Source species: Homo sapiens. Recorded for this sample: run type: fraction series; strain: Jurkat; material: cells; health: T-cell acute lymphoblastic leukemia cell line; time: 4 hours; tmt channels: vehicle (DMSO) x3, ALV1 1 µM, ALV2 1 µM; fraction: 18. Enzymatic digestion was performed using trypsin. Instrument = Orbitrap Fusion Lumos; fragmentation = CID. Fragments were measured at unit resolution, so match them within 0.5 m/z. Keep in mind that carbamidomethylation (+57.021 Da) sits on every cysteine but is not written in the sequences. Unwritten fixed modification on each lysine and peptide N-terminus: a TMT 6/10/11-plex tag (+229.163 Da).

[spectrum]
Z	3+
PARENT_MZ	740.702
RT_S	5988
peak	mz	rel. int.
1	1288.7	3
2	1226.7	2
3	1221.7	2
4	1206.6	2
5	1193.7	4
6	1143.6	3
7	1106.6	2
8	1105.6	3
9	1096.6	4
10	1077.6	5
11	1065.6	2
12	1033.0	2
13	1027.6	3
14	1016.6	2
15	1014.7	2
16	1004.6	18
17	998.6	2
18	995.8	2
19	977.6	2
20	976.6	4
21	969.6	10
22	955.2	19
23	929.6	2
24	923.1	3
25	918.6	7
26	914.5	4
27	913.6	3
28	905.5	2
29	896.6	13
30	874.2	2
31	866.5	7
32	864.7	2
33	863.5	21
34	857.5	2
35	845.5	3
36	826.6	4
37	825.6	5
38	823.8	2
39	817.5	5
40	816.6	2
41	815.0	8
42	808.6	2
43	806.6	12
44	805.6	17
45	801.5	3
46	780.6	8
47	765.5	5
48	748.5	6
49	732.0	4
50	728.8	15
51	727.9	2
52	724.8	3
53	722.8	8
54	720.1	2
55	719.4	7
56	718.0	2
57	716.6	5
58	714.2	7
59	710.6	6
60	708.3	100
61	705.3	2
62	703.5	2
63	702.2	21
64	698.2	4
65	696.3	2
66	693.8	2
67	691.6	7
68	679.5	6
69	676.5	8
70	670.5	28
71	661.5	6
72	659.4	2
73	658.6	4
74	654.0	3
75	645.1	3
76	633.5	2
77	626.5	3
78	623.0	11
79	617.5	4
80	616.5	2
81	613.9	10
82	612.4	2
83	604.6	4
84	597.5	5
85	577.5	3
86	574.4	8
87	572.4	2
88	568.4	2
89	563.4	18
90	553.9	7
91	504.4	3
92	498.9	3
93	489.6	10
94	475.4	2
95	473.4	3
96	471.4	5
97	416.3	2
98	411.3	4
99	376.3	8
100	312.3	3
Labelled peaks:
ion	m/z
y3	312.3
y4	411.3
y5	574.4
y7	748.5
y8	863.5
y10	1077.6
b2	471.4
b3	568.4
b6	913.6
b8	1143.6
b9²⁺	623.0
b15²⁺	955.2
b16²⁺	1004.6
b9-H2O²⁺	613.9
b10-H2O²⁺	670.5
b14-H2O²⁺ or b6-NH3	896.6
y8 13C	864.7
Top hit: LQPEESTETLDSSYVVGH - fairly high
Mods: only the fixed ones | Chemical formula: C93[13C]4H151N22[15N]O36 | Theoretical neutral mass: 2219.0797 Da | Share of listed intensity explained: 25% | Bonds covered: 11 of 17 | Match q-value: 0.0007 | Protein match: Spindle and centriole-associated protein 1 (SPICE1, Q8N0Z3) | Residues: 266-283 | Species: Homo sapiens | Precursor neutral mass: 2219.084 Da | Termini: one end was not made by the enzyme | Stretches of unproven order: L1-Q2, E4-S6, T7-E8, G17-H18